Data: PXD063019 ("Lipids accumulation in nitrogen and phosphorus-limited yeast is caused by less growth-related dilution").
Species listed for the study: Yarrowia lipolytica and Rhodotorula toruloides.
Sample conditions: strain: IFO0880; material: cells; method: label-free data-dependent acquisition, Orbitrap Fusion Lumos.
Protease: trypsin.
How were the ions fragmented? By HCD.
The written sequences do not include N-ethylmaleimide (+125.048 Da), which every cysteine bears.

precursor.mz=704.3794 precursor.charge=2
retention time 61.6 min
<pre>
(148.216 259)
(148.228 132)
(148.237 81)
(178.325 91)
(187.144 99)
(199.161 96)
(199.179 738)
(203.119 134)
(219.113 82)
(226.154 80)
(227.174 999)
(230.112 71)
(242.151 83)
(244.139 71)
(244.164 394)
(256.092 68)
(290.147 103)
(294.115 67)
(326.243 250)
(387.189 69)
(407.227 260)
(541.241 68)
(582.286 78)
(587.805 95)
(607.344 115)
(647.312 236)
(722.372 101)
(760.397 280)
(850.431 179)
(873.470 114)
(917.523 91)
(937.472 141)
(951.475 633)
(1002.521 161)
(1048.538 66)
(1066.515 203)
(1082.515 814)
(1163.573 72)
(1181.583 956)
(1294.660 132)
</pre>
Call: ILVMTQDSIYPK, 0.99
Theoretical neutral mass: 1406.7479 Da | Bonds covered: 9 of 11 | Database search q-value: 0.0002 | Neutral mass: 1406.744 Da | Peptide ends: one end was not made by the enzyme | Residues whose order the peaks leave open: S8-I9, P11-K12
Interpreted peaks: 244.164 y2+; 407.227 y3+; 607.344 y5+; 722.372 y6+; 850.431 y7+; 951.475 y8+; 1082.515 y9+; 1181.583 y10+; 1294.660 y11+; 227.174 b2+; 326.243 b3+; 226.154 y2-H2O+; 1163.573 y10-H2O+; 582.286 y10-H2O++; 199.179 a2+; 230.112 internal TQ